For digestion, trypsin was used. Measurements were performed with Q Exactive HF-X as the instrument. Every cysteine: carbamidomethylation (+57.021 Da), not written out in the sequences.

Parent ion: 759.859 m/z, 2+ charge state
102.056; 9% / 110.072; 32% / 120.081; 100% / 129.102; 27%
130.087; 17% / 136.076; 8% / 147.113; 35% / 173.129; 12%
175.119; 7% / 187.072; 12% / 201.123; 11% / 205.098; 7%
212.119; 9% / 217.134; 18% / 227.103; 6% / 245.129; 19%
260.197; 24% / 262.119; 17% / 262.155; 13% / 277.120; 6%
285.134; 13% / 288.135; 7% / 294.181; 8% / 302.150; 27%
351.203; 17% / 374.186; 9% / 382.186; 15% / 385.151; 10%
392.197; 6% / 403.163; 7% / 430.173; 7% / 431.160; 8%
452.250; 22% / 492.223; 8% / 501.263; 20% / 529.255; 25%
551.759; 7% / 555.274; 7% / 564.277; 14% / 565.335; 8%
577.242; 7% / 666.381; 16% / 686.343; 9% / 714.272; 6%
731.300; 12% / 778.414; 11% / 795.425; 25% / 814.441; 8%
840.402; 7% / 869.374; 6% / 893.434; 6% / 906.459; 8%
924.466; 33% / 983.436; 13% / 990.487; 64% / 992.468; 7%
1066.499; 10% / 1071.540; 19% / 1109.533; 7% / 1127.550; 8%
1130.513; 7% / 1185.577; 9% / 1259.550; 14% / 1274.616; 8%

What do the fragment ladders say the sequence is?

Given a precursor m/z of 759.859 and a charge of 2+, the neutral mass equals 1517.703 Da.

Beginning at water plus a proton (19.018), read the y ions from the C-terminus:
y1 147.113: +128.095 = K
y2 294.181: +147.068 = F
y3 351.203: +57.022 = G
y4 452.250: +101.047 = T
y5 565.335: +113.085 = L/I
y6 666.381: +101.046 = T
y7 795.425: +129.044 = E
y8 924.466: +129.041 = E
y9 1071.540: +147.074 = F
y10 1185.577: +114.037 = N
Last y ion to whole peptide (MH+): 333.13 = a mass that would fit F + W, or M(+15.99) + W

Result: {333.13}NFEETLTGFK, incomplete where a mass is shown. Leu and Ile weigh the same, so both are written L.

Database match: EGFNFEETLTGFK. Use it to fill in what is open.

333.13 = EGF (calculated 333.132)
The whole peptide comes to 1517.704 Da, against 1517.703 measured.

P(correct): 99%
Peaks accounted for:
mz,ion
147.113,y(1)
294.181,y(2)
351.203,y(3)
452.250,y(4)
565.335,y(5)
666.381,y(6)
795.425,y(7)
924.466,y(8)
1071.540,y(9)
1185.577,y(10)
187.072,b(2)
129.102,y(1)-H2O
130.087,y(1)-NH3
906.459,y(8)-H2O
430.173,b(4)-H2O
431.160,b(4)-NH3
577.242,b(5)-H2O
102.056,a(1)
120.081,F immonium